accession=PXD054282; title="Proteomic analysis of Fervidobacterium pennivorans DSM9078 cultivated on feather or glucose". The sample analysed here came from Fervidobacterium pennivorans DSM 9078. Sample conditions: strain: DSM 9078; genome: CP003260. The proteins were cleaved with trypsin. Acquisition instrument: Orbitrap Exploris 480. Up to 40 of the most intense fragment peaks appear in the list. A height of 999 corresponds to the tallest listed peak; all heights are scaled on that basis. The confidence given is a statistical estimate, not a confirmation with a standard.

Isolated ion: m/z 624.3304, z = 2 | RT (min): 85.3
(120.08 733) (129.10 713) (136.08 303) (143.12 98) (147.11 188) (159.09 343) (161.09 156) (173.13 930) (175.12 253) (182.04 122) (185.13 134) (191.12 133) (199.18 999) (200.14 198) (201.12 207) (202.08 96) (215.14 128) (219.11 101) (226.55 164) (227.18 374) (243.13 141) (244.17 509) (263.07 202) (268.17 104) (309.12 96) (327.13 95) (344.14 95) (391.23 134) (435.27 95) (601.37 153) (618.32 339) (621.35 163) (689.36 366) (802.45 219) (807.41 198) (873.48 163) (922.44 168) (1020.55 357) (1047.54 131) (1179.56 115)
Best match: SIDDLFVDVPK - 45%; or something unlisted - 55%
Precursor neutral mass: 1246.646 Da
Assignments:
120.08  imm F
129.10  y1-H2O
147.11  y1
173.13  a2
201.12  b2
244.17  y2
344.14  internal IDD
1047.54  y9